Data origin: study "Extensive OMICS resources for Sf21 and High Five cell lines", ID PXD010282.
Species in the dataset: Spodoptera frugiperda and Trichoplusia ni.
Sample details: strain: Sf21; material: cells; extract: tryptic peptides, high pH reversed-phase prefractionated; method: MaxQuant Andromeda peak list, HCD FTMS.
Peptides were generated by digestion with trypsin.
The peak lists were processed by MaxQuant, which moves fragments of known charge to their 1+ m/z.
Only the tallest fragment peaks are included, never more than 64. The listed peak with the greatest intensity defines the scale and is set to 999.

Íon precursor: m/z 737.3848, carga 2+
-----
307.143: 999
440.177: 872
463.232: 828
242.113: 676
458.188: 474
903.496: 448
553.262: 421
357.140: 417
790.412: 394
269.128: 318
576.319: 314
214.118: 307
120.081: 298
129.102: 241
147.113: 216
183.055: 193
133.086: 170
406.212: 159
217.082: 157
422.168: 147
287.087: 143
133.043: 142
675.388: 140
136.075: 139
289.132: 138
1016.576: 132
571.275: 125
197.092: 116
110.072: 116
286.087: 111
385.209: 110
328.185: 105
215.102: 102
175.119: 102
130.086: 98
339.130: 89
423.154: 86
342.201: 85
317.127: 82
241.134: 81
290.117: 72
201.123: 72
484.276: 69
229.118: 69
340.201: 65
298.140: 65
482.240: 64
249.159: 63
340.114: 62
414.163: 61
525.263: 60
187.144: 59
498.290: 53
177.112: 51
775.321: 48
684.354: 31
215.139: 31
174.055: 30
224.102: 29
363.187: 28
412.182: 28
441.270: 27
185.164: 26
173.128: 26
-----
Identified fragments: 147.113 y1, 307.143 y2, 406.212 y3, 463.232 y4, 576.319 y5, 675.388 y6, 790.412 y7, 903.496 y8, 1016.576 y9, 242.113 b2, 357.140 b3, 458.188 b4, 571.275 b5, 684.354 b6, 129.102 y1-H2O, 130.086 y1-NH3, 289.132 y2-H2O, 290.117 y2-NH3, 224.102 b2-H2O, 339.130 b3-H2O, 340.114 b3-NH3, 440.177 b4-H2O, 553.262 b5-H2O, 214.118 a2, 187.144 int(TL-CO), 201.123 int(LD-CO), 215.102 int(VD), 215.139 int(TL), 217.082 int(DT), 229.118 int(LD), 317.127 int(GVC[+57.0215]), 328.185 int(LDV), 342.201 int(LLD), 385.209 int(DVIG), 441.270 int(LLDV), 133.043 imm C(cam)
Candidate: [+27.9949]-NVDTLLDVIGVC[+57.0215]K - very likely
Modified residues: formylation on the N-terminus and carbamidomethylation on C12
Matched intensity: 76%
Bond coverage: 11 of 12
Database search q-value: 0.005
Protein match: Replication protein A subunit (SFRICE_006183, A0A2H1WY01)
Position in protein: 296-308
Measured neutral mass: 1472.755 Da